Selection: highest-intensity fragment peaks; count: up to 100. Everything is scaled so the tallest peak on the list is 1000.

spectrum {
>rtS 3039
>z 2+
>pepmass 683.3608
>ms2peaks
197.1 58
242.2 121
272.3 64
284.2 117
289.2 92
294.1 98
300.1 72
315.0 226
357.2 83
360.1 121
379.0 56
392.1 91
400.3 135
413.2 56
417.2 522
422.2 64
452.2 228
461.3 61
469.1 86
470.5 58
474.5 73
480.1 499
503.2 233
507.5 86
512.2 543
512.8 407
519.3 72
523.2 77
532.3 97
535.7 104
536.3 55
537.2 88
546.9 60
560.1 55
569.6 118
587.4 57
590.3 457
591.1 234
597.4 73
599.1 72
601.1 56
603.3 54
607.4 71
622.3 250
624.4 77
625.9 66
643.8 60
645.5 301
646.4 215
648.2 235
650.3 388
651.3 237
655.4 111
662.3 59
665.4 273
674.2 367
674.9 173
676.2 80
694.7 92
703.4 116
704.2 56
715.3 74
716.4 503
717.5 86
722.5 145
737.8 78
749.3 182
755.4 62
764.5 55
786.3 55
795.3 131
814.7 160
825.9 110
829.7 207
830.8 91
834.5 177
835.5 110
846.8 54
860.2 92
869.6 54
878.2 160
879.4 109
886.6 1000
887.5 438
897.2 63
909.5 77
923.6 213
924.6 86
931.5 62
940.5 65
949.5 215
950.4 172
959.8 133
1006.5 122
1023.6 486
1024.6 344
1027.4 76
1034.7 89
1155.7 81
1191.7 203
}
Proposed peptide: ADGVHGLALDLER
Probability correct: 0.99
Modifications: none | Chemical formula: C58H96N18O20 | Theoretical neutral mass: 1364.7048 Da | Precursor mass error: +1.6 ppm | From protein: Glutamyl-tRNA reductase (hemA, A0A9X5LUD5) | Residues: 305-317 | Protein's organism: Cutibacterium granulosum | Peptide ends: one end was not made by the enzyme | Residues the ladder does not order: A1-D2, G3-V4, L11-E12
Identified fragments: y3-NH3 400.3, y3 417.2, a5 452.2, b5 480.1, y9 2+ 512.2, b6-H2O 519.3, y4 532.3, b6 537.2, y11 2+ 590.3, y5 645.5, b7 650.3, prec-H2O 2+ 674.2, b8-H2O 703.4, y6 716.4, y6 M+1 717.5, y7 829.7, y7 M+1 830.8, b9 834.5, b9 M+1 835.5, y8-NH3 869.6, y8 886.6, y8 M+1 887.5, b10-H2O 931.5, b10 949.5, y9 1023.6, y9 M+1 1024.6, b12 1191.7

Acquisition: The sample was taken from Cutibacterium granulosum DSM 20700. Enzyme used for proteolysis: trypsin. Instrument: Orbitrap Fusion Lumos (fragmentation by CID). Low-resolution MS/MS; allow 0.5 m/z on fragment masses.